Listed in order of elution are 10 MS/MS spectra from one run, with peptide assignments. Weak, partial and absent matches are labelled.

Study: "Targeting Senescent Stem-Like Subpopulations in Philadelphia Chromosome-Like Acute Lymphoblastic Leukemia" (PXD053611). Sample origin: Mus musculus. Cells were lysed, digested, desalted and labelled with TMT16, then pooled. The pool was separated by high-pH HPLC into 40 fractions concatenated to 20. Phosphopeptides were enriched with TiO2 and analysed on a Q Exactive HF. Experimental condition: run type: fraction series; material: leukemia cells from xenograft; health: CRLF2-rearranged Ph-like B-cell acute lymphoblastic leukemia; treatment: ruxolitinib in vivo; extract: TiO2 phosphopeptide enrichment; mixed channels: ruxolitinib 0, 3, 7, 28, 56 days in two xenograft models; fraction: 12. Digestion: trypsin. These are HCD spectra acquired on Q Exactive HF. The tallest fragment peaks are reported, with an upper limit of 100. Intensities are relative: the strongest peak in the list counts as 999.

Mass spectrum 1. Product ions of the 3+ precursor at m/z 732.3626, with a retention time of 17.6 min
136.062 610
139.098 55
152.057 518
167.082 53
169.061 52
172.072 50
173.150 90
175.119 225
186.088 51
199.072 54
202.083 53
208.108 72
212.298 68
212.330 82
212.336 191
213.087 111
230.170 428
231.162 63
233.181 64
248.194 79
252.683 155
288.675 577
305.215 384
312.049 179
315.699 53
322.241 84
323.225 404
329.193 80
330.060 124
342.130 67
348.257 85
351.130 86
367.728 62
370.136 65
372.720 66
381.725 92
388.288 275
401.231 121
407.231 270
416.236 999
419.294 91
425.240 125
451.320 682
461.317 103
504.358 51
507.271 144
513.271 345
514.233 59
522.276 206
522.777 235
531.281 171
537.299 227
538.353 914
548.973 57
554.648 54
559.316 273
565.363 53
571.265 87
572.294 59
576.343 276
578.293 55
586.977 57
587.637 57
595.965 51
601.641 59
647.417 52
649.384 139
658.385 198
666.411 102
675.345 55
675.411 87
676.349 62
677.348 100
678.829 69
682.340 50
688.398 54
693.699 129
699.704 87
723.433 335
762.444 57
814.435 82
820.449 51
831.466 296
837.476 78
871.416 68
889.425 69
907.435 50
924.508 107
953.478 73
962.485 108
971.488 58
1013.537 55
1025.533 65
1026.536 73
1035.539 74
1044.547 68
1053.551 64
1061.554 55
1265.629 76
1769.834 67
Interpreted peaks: y1 +K[+304.2071] (451.320) | y2 +S (538.353) | y3 +Q (666.411) | y4 +G (723.433) | y5 +N (837.476) | y6 +S (924.508) | y7 +E (1053.551) | y9 +PD (1265.629) | b1 +[+304.2071]-R (461.317) | b1++ (231.162) | b2 +D (576.343) | b2++ (288.675) | b3 +V (675.411) | b4 +S (762.444) | b4++ (381.725) | b7++ +S[+79.9663]PD (571.265) | y3-NH3 (649.384) | y5-NH3 (820.449) | y7-H2O (1035.539) | b2-NH3 (559.316) | b3-NH3 (658.385) | b4-H2O++ (372.720) | b5-H3PO4 (831.466) | b5-H3PO4++ (416.236) | b7-H3PO4++ (522.276) | a3 (647.417) | NG internal (172.072) | GQ internal (186.088) | SN internal (202.083) | PD internal (213.087) | PDE internal (342.130) | intact tag (305.215) | b7-H3PO4++ M+1 (522.777)
Candidate peptides: {"[+304.2071]-RDVSS[+79.9663]PDESNGQSK[+304.2071] at M+1": "firm"}
Modified residues: a TMTpro tag on the N-terminus, phosphorylation on S5 and a TMTpro tag on K14
Formula: C74[13C]14H147N22[15N]4O36P
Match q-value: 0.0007
Taxon: Mus musculus

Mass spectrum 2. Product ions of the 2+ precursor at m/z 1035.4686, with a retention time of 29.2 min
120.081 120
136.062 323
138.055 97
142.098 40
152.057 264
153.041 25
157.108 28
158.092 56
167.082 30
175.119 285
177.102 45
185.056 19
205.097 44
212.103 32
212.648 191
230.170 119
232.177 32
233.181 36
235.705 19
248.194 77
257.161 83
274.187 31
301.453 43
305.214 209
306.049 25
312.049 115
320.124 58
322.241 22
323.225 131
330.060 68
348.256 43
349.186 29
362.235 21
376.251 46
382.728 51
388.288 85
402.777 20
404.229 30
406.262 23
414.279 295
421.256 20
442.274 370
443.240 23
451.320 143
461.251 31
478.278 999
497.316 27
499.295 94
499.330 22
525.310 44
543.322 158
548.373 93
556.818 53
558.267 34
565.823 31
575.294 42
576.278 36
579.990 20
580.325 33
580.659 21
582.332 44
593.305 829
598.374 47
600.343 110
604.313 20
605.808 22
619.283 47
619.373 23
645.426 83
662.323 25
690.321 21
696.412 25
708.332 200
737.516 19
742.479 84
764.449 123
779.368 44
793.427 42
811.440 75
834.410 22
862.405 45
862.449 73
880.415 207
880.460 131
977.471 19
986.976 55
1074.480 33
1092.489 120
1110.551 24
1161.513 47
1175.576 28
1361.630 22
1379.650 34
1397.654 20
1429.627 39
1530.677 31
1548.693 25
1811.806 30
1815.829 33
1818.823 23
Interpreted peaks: y1 +R (175.119) | y2 +V (274.187) | y3 +F (421.256) | y4 +G (478.278) | y5 +D (593.305) | y6 +N[+0.9840] (708.332) | y7 +A (779.368) | b1 +[+304.2071]-H (442.274) | b2 +T (543.322) | b3 +G (600.343) | b5 +PN (811.440) | b8 +SPD (1110.551) | y1-H2O (157.108) | y1-NH3 (158.092) | y2-NH3 (257.161) | y3-NH3 (404.229) | y4-NH3 (461.251) | y5-H2O (575.294) | y5-NH3 (576.278) | y6-H2O (690.321) | y8-H3PO4 (862.405) | y10-H3PO4 (1074.480) | y11-H3PO4 (1161.513) | y14-H3PO4 (1429.627) | y15-H3PO4 (1530.677) | b2-H2O (525.310) | b3-H2O (582.332) | b5-H2O (793.427) | b6-H2O (880.460) | b11-H3PO4 (1379.650) | a1 (414.279) | GF-CO internal (177.102) | GF internal (205.097) | PN internal (212.103) | DGF internal (320.124) | imm F (120.081) | intact tag (305.214)
Candidate peptides: {"[+304.2071]-HTGPNSPDT[+79.9663]AN[+0.9840]DGFVR": "good"}
Modified residues: a TMTpro tag on the N-terminus, phosphorylation on T9 and deamidation on N11
Formula: C78[13C]7H130N23[15N]2O33P

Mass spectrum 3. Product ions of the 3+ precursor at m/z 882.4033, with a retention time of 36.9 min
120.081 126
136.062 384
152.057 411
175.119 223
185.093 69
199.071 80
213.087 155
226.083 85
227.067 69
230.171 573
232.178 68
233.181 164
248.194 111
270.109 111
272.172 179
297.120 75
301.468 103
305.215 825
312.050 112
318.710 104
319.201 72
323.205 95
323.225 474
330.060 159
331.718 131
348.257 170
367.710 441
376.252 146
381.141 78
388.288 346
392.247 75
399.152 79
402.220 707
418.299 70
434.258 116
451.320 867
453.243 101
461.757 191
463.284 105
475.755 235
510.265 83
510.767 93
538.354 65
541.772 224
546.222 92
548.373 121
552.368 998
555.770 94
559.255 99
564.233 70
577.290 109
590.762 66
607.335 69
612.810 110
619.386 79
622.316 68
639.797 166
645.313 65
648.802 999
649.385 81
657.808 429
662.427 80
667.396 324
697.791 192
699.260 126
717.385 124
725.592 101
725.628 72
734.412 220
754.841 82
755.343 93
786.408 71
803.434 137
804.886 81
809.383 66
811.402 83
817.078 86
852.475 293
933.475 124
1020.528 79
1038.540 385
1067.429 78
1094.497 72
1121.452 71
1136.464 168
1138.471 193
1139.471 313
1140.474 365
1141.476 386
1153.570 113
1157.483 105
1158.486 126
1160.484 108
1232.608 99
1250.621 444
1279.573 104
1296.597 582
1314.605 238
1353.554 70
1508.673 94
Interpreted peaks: y1 +K[+304.2071] (451.320) | y2 +T (552.368) | y3 +D (667.396) | y5 +GQ (852.475) | y7 +GE (1038.540) | y8 +D (1153.570) | y8++ (577.290) | y9 +P (1250.621) | b1 +[+304.2071]-A (376.252) | b2 +S (463.284) | b3 +R (619.386) | b4 +D (734.412) | b4++ (367.710) | b9++ (697.791) | y3-H2O (649.385) | y7-H2O (1020.528) | y7-H2O++ (510.767) | y9-H2O (1232.608) | b4-NH3 (717.385) | b5-H3PO4 (803.434) | b5-H3PO4++ (402.220) | b6-H3PO4++ (475.755) | b7-H3PO4++ (555.770) | b9-H3PO4 (1296.597) | b9-H3PO4++ (648.802) | b11-H3PO4 (1508.673) | b11-H3PO4++ (754.841) | a1 (348.257) | DP-CO internal (185.093) | DP internal (213.087) | PDG internal (270.109) | ADPD internal (399.152) | imm F (120.081) | intact tag (305.215) | b11-H3PO4++ M+1 (755.343)
Candidate peptides: {"[+304.2071]-ASRDS[+79.9663]FC[+57.0215]ADPDGEGQDTK[+304.2071] at M+1": "firm"}
Modified residues: a TMTpro tag on the N-terminus, phosphorylation on S5, carbamidomethylation on C7 and a TMTpro tag on K18
Formula: C93[13C]14H169N26[15N]4O43PS
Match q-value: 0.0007
Taxon: Mus musculus

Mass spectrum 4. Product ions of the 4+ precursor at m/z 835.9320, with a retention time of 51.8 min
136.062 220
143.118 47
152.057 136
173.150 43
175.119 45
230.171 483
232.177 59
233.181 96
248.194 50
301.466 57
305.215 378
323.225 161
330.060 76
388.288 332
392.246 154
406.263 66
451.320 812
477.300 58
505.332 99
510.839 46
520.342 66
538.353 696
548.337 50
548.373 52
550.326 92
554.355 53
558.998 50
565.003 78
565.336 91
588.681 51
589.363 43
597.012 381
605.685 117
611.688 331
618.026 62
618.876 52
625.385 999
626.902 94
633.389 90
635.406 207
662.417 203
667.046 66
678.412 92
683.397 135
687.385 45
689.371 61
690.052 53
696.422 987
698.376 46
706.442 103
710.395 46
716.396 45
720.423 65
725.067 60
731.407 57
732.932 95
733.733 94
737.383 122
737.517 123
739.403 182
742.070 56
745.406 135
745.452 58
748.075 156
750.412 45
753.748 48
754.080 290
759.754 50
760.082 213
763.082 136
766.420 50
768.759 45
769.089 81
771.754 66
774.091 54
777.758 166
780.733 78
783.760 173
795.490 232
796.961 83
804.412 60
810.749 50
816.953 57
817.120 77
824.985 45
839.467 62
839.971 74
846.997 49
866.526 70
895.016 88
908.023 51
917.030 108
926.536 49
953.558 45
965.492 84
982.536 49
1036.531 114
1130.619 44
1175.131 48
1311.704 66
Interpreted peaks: y1 +K[+304.2071] (451.320) | y2 +S (538.353) | y3 +S (625.385) | y4 +A (696.422) | y5 +V (795.490) | y6 +A (866.526) | y7 +S (953.558) | y11 (1311.704) | b1 +[+304.2071]-S (392.246) | b2 +I (505.332) | b3 +Q (633.389) | b4 +S (720.423) | y2-H2O (520.342) | y4-H2O (678.412) | b10-H3PO4++ (846.997) | intact tag (305.215)
Candidate peptides: {"[+304.2071]-SIQSVK[+304.2071]TS[+79.9663]RDAS[+79.9663]PSSSSAVASSK[+304.2071] at M+1": "tentative", "[+304.2071]-SIQSVK[+304.2071]T[+79.9663]SRDAS[+79.9663]PSSSSAVASSK[+304.2071] at M+1": "speculative", "[+304.2071]-SIQS[+79.9663]VK[+304.2071]TSRDAS[+79.9663]PSSSSAVASSK[+304.2071] at M+1": "speculative"}
Taxon: Mus musculus

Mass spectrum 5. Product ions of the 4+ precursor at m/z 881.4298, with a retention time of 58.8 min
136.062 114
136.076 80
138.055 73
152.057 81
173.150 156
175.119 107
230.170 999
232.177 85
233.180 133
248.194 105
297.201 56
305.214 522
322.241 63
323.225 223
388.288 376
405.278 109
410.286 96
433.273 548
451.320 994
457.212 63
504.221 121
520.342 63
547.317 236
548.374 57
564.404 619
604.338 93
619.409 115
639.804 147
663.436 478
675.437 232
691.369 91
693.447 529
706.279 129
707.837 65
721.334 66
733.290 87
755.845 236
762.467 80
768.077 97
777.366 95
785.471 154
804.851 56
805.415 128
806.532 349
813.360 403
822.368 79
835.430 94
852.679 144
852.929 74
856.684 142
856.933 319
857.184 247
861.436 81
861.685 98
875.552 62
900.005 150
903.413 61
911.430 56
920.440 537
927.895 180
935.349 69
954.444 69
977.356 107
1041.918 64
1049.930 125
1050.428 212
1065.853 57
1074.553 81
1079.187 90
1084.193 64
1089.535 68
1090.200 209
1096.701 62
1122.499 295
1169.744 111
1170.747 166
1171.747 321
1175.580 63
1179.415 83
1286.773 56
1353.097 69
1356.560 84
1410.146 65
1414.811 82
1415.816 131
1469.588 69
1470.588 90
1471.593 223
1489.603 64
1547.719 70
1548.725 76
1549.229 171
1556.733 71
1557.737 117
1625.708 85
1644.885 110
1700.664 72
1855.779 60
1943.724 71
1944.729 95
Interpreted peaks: y1 +K[+304.2071] (451.320) | y2 +L (564.404) | y3 +E (693.447) | y4 +I (806.532) | y6++ +SK[+304.2071] (663.436) | y8++ +ED (785.471) | y10++ +ND (900.005) | b1 +[+304.2071]-Q (433.273) | b2 +N (547.317) | b3 +G (604.338) | b4 +S (691.369) | b5 +N (805.415) | b6 +D (920.440) | b8 +SD (1122.499) | b9++ +R (639.804) | b10++ +Y (721.334) | y3-H2O (675.437) | b6-NH3 (903.413) | b11-H3PO4++ (755.845) | b12-H3PO4 (1625.708) | b12-H3PO4++ (813.360) | b14-H3PO4++ (927.895) | b16-H3PO4++ (1049.930) | a1 (405.278) | prec-H3PO4++++ (856.684) | SK[+304.2071] internal (520.342) | SK[+304.2071]IE internal (762.467) | imm Y (136.076) | intact tag (305.214) | prec-H3PO4++++ M+1 (856.933) | prec-H3PO4++++ M+2 (857.184) | b16-H3PO4++ M+1 (1050.428)
Candidate peptides: {"[+304.2071]-QNGSNDSDRYS[+79.9663]DNDEDSK[+304.2071]IELK[+304.2071] at M+1": "firm"}
Modified residues: a TMTpro tag on the N-terminus, phosphorylation on S11, a TMTpro tag on K18 and a TMTpro tag on K22
Formula: C124[13C]21H233N34[15N]6O58P
Taxon: Mus musculus

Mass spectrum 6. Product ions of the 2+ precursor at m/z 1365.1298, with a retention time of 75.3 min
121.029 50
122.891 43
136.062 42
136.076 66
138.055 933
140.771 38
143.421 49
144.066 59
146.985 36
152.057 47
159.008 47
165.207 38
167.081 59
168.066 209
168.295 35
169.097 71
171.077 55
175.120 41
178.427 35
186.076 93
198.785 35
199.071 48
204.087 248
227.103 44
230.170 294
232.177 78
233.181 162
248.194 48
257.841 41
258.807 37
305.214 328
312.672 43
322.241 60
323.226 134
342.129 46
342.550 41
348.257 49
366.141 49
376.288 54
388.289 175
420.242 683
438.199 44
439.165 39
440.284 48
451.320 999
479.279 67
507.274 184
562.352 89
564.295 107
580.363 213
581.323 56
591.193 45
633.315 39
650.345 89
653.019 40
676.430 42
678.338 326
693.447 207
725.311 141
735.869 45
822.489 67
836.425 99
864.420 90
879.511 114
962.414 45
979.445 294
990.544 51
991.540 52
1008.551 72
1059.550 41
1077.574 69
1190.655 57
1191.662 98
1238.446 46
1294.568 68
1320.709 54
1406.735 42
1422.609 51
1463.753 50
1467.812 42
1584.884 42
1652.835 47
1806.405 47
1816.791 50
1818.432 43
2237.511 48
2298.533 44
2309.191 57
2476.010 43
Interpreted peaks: y1 +K[+304.2071] (451.320) | y2 +E (580.363) | y3 +L (693.447) | y4 +E (822.489) | y5 +G (879.511) | y6 +E (1008.551) | b1 +[+304.2071]-D (420.242) | b2 +S (507.274) | b3 +G (564.295) | b4 +N (678.338) | b5 +W (864.420) | b6 +D (979.445) | y2-H2O (562.352) | y6-H2O (990.544) | y7-H3PO4 (1077.574) | y8-H3PO4 (1190.655) | y10-H3PO4 (1406.735) | y11-H3PO4 (1463.753) | b6-NH3 (962.414) | b11-H2O (1422.609) | a2 (479.279) | a4 (650.345) | a5 (836.425) | intact tag (305.214) | y6-H2O M+1 (991.540) | y8-H3PO4 M+1 (1191.662)
Candidate peptides: {"[+304.2071]-DSGNWDTSGSELS[+79.9663]EGELEK[+304.2071] at M+1": "firm"}
Modified residues: a TMTpro tag on the N-terminus, phosphorylation on S13 and a TMTpro tag on K19
Formula: C99[13C]14H177N24[15N]4O47P
Taxon: Mus musculus

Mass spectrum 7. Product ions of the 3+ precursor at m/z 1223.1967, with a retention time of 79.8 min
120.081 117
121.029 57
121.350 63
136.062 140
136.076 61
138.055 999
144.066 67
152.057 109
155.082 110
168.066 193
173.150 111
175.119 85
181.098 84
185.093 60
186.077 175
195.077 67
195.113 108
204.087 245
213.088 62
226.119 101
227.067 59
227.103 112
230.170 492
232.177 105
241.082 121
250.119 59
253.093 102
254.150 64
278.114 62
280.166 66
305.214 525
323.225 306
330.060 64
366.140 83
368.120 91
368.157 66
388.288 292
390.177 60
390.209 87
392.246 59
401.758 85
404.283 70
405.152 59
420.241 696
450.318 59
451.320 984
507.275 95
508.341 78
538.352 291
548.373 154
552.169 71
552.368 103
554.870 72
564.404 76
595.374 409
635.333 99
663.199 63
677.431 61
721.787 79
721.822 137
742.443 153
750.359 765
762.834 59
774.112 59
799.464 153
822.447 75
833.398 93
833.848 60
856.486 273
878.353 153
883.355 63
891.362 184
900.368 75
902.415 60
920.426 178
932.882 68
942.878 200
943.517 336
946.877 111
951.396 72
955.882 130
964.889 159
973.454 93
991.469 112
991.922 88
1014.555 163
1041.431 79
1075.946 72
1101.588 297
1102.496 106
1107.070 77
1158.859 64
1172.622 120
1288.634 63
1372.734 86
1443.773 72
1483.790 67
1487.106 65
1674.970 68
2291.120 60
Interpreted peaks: y1 +K[+304.2071] (451.320) | y2 +S (538.352) | y3 +G (595.374) | y4 +F (742.443) | y5 +G (799.464) | y6 +G (856.486) | y7 +S (943.517) | y8 +A (1014.555) | y9 +S (1101.588) | y10 +A (1172.622) | y12 +SL (1372.734) | y13 +A (1443.773) | b1 +[+304.2071]-D (420.241) | b2 +S (507.275) | b3 +Q (635.333) | b4 +D (750.359) | b5-H2O (833.398) | b6-H3PO4 (920.426) | b7-H3PO4 (991.469) | a1 (392.246) | DHD internal (368.120) | imm F (120.081) | intact tag (305.214)
Candidate peptides: {"[+304.2071]-DSQDTS[+79.9663]AEQS[+79.9663]DHDDEVASLASASGGFGSK[+304.2071] at M+1": "fair", "[+304.2071]-DSQDT[+79.9663]SAEQS[+79.9663]DHDDEVASLASASGGFGSK[+304.2071] at M+1": "speculative"}
Taxon: Mus musculus

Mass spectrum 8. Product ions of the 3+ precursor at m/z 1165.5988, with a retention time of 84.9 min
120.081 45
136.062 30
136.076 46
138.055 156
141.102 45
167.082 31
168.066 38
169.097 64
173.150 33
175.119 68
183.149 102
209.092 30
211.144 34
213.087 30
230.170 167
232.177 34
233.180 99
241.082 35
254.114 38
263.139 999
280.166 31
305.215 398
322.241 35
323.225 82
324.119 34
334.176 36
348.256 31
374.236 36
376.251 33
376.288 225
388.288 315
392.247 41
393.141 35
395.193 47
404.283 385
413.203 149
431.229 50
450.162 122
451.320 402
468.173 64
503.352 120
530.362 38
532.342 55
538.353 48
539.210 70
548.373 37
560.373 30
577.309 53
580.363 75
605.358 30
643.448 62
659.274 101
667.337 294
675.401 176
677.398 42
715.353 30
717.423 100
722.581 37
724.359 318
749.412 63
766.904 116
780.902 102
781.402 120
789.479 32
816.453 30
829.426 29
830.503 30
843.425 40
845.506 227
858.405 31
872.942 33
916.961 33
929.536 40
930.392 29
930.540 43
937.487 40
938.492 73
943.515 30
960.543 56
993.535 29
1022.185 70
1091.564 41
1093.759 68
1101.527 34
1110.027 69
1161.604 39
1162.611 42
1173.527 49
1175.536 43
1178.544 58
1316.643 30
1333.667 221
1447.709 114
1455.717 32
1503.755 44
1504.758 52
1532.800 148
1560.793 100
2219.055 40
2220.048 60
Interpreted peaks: -
Candidate peptides: unidentified

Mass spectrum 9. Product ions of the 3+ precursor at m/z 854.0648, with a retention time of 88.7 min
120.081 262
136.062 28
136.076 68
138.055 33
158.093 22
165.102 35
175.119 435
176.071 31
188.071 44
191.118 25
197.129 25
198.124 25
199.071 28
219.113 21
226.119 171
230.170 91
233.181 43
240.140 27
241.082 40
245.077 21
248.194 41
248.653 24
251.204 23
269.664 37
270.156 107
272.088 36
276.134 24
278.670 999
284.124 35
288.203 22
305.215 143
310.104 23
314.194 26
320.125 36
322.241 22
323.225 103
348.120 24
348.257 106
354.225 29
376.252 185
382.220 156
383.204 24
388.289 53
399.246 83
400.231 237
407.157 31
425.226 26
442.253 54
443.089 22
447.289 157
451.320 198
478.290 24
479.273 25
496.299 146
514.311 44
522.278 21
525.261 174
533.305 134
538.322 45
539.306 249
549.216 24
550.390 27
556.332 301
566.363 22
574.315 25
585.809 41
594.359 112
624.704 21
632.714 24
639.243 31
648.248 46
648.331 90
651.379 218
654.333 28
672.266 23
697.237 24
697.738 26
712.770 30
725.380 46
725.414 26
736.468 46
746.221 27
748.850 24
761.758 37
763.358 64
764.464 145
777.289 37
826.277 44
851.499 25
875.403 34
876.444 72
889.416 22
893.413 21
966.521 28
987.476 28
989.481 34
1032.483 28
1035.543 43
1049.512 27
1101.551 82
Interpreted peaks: y1 +R (175.119) | y4 +PQR (556.332) | y4++ (278.670) | y9 (1049.512) | y9++ (525.261) | b1 +[+304.2071]-A (376.252) | b2 +A (447.289) | b3 +F (594.359) | b4 +G (651.379) | b5 +I (764.464) | b6 +S (851.499) | b7 +D (966.521) | y1-NH3 (158.093) | y2-NH3 (314.194) | y3-NH3 (442.253) | y4-H2O (538.322) | y4-NH3 (539.306) | y4-NH3++ (270.156) | y5-NH3 (654.333) | y9-NH3 (1032.483) | b8-H3PO4 (1035.543) | a1 (348.257) | a3 (566.363) | a5 (736.468) | AF-CO internal (191.118) | PQ-CO internal (198.124) | AF internal (219.113) | PQ internal (226.119) | AFG internal (276.134) | PQR internal (382.220) | imm F (120.081) | imm Y (136.076) | intact tag (305.215)
Candidate peptides: {"[+304.2071]-AAFGISDS[+79.9663]YVDGSSFDPQRR at M+1": "fair", "[+304.2071]-AAFGISDSY[+79.9663]VDGSSFDPQRR at M+1": "speculative"}
Taxon: Mus musculus

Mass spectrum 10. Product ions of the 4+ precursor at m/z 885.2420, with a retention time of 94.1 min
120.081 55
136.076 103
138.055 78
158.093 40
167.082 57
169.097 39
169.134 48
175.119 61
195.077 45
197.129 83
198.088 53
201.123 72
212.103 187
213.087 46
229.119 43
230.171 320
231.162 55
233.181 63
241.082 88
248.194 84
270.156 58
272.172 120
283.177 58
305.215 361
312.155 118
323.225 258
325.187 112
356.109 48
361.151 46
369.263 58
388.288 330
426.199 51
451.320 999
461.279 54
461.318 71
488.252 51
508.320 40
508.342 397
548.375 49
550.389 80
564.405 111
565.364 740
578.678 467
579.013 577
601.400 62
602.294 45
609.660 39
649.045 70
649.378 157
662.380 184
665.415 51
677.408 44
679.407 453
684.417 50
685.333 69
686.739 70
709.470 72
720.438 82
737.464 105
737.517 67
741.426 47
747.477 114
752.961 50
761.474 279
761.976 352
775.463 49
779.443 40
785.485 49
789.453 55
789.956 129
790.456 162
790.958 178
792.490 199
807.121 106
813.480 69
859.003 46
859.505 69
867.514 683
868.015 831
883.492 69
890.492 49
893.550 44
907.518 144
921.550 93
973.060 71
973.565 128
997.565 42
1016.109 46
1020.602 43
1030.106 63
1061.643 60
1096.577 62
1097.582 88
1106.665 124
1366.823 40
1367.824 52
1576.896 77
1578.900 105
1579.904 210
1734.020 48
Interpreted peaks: y1 +K[+304.2071] (451.320) | y2 +G (508.342) | y3 +G (565.364) | y4 +N (679.407) | y5 +L (792.490) | y6 +D (907.518) | y7 +L (1020.602) | b1 +[+304.2071]-R (461.318) | b1++ (231.162) | b3 +YL (737.464) | b5 +PS (921.550) | b5++ (461.279) | b8++ +PAK[+304.2071] (761.474) | b10 +PD (1734.020) | b10++ (867.514) | b10+++ (578.678) | b12++ +PN (973.060) | b12+++ (649.045) | b13+++ +L (686.739) | y4-NH3 (662.380) | y5-NH3 (775.463) | y6-NH3 (890.492) | b3-NH3 (720.438) | b8-NH3++ (752.961) | b10-NH3++ (859.003) | a3 (709.470) | a5 (893.550) | PA internal (169.097) | LD-CO internal (201.123) | PN internal (212.103) | PD internal (213.087) | LD internal (229.119) | PNL internal (325.187) | PNLY internal (488.252) | PAK[+304.2071] internal (601.400) | PNLYN internal (602.294) | PSPAK[+304.2071] internal (785.485) | PAK[+304.2071]PD internal (813.480) | imm Y (136.076) | intact tag (305.215) | b10+++ M+1 (579.013) | b12+++ M+1 (649.378) | b8++ M+1 (761.976) | b10-NH3++ M+1 (859.505) | b10++ M+1 (868.015) | b12++ M+1 (973.565)
Candidate peptides: {"[+304.2071]-RYLPSPAK[+304.2071]PDPNLYNT[+79.9663]LDLNGGK[+304.2071] at M+2": "tentative", "[+304.2071]-RYLPSPAK[+304.2071]PDPNLY[+79.9663]NTLDLNGGK[+304.2071] at M+2": "speculative", "[+304.2071]-RYLPSPAK[+304.2071]PDPN[+0.9840]LY[+79.9663]NTLDLNGGK[+304.2071] at M+1": "speculative"}
Taxon: Mus musculus